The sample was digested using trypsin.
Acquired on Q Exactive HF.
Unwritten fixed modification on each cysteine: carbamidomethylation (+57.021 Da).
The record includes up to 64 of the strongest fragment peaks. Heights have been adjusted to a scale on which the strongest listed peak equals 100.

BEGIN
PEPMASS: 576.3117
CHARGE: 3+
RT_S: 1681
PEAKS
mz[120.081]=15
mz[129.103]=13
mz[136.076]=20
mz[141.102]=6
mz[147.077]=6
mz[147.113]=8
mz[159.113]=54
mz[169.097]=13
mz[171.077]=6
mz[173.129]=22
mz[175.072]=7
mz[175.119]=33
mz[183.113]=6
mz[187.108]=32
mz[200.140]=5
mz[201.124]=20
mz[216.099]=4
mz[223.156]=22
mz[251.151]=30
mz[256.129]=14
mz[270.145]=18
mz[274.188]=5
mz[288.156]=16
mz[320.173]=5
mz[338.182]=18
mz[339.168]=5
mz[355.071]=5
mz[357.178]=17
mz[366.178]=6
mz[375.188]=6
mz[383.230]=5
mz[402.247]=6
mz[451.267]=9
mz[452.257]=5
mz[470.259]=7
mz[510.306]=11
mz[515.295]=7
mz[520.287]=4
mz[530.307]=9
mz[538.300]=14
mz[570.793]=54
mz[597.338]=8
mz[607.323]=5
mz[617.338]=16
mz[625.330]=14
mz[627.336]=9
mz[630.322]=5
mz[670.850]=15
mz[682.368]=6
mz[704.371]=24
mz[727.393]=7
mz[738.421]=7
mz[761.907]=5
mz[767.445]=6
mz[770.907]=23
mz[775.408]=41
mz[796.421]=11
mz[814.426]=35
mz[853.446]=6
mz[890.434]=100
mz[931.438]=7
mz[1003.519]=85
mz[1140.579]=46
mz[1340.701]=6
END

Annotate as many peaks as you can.
* 175.119 = y1 +R
* 274.188 = y2 +V
* 402.247 = y3 +Q
* 530.307 = y4 +Q
* 617.338 = y5 +S
* 704.371 = y6 +S
* 775.408 = y7 +A
* 890.434 = y8 +D
* 1003.519 = y9 +I
* 1140.579 = y10 +H
* 570.793 = y10^2+
* 627.336 = y11^2+ +L
* 1340.701 = y12 +S
* 670.850 = y12^2+
* 727.393 = y13^2+ +L
* 770.907 = y14^2+ +S
* 814.426 = y15^2+ +S
* 187.108 = b2 +VS
* 761.907 = y14-H2O^2+
* 169.097 = b2-H2O
* 256.129 = b3-H2O
* 159.113 = a2
* 147.077 = int SS-CO
* 173.129 = int SL-CO
* 175.072 = int SS
* 183.113 = int SL-H2O
* 201.124 = int SL
* 216.099 = int SQ
* 223.156 = int LH-CO
* 251.151 = int LH
* 270.145 = int SSL-H2O
* 288.156 = int SSL
* 320.173 = int SLH-H2O
* 338.182 = int SLH
* 366.178 = int HID
* 375.188 = int SSLS
* 451.267 = int LSLH

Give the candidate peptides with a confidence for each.
VSSLSLHIDASSQQVR (secure)

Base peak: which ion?
Ion y8 is the peak at m/z 890.434: the last 8 residues (DASSQQVR), charge 1+.

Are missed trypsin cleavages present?
None.